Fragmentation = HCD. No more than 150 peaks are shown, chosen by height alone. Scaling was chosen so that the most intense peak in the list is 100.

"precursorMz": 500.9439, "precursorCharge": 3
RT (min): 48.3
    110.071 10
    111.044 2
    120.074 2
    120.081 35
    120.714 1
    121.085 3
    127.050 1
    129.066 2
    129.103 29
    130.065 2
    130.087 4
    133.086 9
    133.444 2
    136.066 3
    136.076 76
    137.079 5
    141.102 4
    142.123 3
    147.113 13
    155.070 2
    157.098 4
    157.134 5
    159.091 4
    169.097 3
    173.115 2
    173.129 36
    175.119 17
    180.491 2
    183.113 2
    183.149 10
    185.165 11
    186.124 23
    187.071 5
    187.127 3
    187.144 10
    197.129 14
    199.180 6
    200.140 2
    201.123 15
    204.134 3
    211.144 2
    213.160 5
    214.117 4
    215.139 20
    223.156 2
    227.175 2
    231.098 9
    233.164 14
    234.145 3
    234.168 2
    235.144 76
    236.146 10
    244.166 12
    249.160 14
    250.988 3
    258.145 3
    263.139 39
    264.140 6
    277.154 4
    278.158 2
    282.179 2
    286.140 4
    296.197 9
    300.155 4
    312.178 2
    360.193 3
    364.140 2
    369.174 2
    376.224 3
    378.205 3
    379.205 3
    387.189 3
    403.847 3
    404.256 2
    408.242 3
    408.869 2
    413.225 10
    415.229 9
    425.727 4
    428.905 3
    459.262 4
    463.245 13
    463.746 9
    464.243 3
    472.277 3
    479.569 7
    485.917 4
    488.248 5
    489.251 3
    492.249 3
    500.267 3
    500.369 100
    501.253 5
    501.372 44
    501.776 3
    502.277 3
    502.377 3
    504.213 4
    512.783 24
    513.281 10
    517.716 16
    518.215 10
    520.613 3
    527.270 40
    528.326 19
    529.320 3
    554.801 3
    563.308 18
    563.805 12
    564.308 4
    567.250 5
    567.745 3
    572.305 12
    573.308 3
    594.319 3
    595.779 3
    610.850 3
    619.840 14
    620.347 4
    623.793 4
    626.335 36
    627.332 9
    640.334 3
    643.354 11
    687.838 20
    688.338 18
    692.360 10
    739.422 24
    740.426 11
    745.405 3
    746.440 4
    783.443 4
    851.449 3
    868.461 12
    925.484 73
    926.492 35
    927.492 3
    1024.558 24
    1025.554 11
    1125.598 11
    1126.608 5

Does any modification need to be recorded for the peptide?
No, none.

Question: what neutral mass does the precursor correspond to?
It is 1499.810 Da, since (m/z − 1.00728) × 3 gives that value.

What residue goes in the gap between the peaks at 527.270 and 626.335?
Measured gap 99.065 versus residue mass 99.068: a match to valine (V).

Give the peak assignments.
imm. H = 110.071, internal VG-CO = 129.103, imm. Y = 136.076, imm. Y isotope = 137.079, internal VG = 157.098, internal TV-CO = 173.129, y1 = 175.119, internal TV-H2O = 183.113, internal LV-CO = 185.165, internal VN-CO = 186.124, internal GE = 187.071, internal VN-CO isotope = 187.127, internal IT-CO = 187.144, internal IT-H2O = 197.129, internal TV = 201.123, internal LV = 213.160, internal VN = 214.117, internal IT = 215.139, a2 = 235.144, a2 isotope = 236.146, internal YI-CO = 249.160, internal TVG = 258.145, b2 = 263.139, b2 isotope = 264.140, internal YI = 277.154, internal VGE = 286.140, internal GEL = 300.155, y2 = 312.178, b3 = 376.224, internal TVGE = 387.189, y3 = 413.225, y7-H2O^2+ = 425.727, b4-H2O = 459.262, y8^2+ = 463.245, y8^2+ isotope = 463.746, y9^2+ = 512.783, y9^2+ isotope = 513.281, y4 = 527.270, y10^2+ = 563.308, y10^2+ isotope = 563.805, y10^2+ 2nd isotope = 564.308, y11^2+ = 619.840, y11^2+ isotope = 620.347, y5 = 626.335, y5 isotope = 627.332, y6 = 739.422, y6 isotope = 740.426, y7 = 868.461, y8 = 925.484, y8 isotope = 926.492, y8 2nd isotope = 927.492, y9 = 1024.558, y9 isotope = 1025.554, y10 = 1125.598, y10 isotope = 1126.608

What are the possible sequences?
VYITVGELVNTHR (99%)

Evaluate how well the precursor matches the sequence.
The calculated value is m/z 500.9438, and the resulting error is +0.2 ppm.

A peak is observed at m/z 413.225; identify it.
At m/z 413.225: y3, corresponding to the last 3 residues (THR), charge 1+.

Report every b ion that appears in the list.
b2 and b3.